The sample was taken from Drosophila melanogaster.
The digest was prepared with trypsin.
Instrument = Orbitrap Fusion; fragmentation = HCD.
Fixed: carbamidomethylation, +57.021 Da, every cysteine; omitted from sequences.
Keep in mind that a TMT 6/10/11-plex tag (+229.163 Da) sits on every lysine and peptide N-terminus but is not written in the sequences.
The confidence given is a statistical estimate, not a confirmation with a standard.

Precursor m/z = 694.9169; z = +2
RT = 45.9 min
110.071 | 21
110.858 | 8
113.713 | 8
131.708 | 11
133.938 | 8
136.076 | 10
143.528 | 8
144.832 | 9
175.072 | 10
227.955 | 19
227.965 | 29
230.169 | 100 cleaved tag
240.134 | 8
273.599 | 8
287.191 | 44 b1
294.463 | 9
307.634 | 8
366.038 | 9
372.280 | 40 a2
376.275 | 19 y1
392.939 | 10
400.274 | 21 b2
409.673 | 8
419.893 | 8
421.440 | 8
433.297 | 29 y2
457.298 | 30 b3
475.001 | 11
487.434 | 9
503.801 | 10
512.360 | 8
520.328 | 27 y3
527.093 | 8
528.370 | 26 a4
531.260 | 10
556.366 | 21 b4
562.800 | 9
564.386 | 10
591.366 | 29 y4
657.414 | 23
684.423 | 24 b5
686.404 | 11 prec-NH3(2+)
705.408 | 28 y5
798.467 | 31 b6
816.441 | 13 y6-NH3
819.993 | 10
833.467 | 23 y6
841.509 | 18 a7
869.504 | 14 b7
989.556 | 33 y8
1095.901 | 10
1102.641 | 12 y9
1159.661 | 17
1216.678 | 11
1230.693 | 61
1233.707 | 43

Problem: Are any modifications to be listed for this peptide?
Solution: Nope.

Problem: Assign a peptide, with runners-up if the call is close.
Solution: GIGVQNASGK
Conf.: 99%

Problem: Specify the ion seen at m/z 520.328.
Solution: Identity of m/z 520.328: y3 - the last 3 residues (SGK), charge 1+.

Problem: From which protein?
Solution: Short stop, isoform H (shot, A1Z9J3), residues 1923 to 1932.

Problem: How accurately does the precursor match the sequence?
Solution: Since the calculated m/z is 694.9167, the error works out to +0.2 ppm.